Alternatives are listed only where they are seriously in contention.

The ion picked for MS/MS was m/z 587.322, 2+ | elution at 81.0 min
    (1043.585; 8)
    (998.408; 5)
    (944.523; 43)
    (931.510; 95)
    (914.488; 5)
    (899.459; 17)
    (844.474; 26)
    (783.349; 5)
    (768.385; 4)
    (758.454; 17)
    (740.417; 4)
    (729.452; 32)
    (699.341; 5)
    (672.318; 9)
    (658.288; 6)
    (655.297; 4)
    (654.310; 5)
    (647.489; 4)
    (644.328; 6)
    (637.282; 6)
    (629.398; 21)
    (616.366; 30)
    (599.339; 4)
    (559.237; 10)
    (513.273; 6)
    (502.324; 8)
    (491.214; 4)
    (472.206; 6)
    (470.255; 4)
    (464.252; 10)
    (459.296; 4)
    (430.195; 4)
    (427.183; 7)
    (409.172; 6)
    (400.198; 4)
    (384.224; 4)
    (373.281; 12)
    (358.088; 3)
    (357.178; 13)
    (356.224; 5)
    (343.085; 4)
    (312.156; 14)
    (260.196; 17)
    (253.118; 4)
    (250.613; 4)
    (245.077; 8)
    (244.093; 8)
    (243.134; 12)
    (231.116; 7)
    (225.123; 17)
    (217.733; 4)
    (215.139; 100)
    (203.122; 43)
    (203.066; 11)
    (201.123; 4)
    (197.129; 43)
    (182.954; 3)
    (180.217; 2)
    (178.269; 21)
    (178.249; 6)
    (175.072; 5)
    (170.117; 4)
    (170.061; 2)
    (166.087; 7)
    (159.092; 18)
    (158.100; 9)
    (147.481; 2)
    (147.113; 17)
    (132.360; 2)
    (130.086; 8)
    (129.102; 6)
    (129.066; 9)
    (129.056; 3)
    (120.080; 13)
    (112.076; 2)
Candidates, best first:
1. EISDLNELLK | 99%
Modified residues: none
Molecular formula: C51H88N12O19
Intensity explained: 54%
Backbone bonds with an ion: 8 of 9
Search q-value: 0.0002
Source protein: Large ribosomal subunit protein bL12m (MRPL12, P52815)
Location: 78-87
Measured neutral mass: 1172.629 Da
Residues whose order the peaks leave open: E1-I2
Marked peaks: 215.139: a2 | 931.510: y8 | 729.452: y6 | 616.366: y5 | 844.474: y7 | 147.113: y1 | 225.123: b2-H2O | 260.196: y2 | 312.156: b3-H2O | 357.178: int LNE | 373.281: y3 | 243.134: b2 | 203.066: int SD | 672.318: b6 | 502.324: y4 | 130.086: y1-NH3 | 244.093: int NE | 427.183: b4-H2O | 644.328: a6 | 472.206: int DLNE | 129.102: y1-H2O | 654.310: b6-H2O | 356.224: y6-H2O²⁺ | 783.349: b7-H2O | 175.072: int SD-CO | 914.488: y8-NH3 | 655.297: b6-NH3 | 430.195: int SDLN | 201.123: int IS | 599.339: y5-NH3

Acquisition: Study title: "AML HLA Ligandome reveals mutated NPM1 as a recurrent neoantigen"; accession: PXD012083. The sample under study is from Homo sapiens. Conditions of this sample: clinical group: acute myeloid leukemia; extract: HLA-bound peptides (immunoprecipitation). No protease was added before measurement. Dissociation method: HCD.